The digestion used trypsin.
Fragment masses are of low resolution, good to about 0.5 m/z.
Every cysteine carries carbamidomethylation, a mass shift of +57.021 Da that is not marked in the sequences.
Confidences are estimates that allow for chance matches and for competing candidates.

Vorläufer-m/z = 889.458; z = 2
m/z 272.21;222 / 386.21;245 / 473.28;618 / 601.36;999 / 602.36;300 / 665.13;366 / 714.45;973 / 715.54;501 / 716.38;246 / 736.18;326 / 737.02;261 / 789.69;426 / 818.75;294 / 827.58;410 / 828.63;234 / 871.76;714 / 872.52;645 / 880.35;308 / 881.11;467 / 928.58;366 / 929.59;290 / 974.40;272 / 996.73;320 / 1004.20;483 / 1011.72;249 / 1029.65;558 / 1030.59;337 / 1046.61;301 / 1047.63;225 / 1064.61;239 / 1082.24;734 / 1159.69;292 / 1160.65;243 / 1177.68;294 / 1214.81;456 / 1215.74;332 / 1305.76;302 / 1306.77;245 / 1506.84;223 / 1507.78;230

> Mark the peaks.
272.21	y(2)
386.21	y(3)
473.28	y(4)
601.36	y(5)
714.45	y(6)
827.58	y(7)
928.58	y(8)
1029.65	y(9)
1214.81	y(11)
789.69	y(14)²⁺
1064.61	b(10)
1177.68	b(11)
1305.76	b(12)
1506.84	b(14)
1011.72	y(9)-H2O
1046.61	b(10)-H2O
1159.69	b(11)-H2O
880.35	precursor-H2O²⁺
602.36	y(5)+i
715.54	y(6)+i
828.63	y(7)+i
1030.59	y(9)+i
1047.63	b(10)-H2O+i
1215.74	y(11)+i
1306.77	b(12)+i
1507.78	b(14)+i

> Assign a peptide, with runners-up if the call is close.
- SLFSEGQTTLLQSNPR | 99%

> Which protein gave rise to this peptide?
VLRF1 domain-containing protein (CHLRE_07g325715v5, A0A2K3DJD0), residues 345 to 360.

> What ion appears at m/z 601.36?
The annotation at m/z 601.36 is y(5), which stands for the last 5 residues (QSNPR), charge 1+.

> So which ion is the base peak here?
m/z 601.36 is assigned as y(5), that is, the last 5 residues (QSNPR), charge 1+.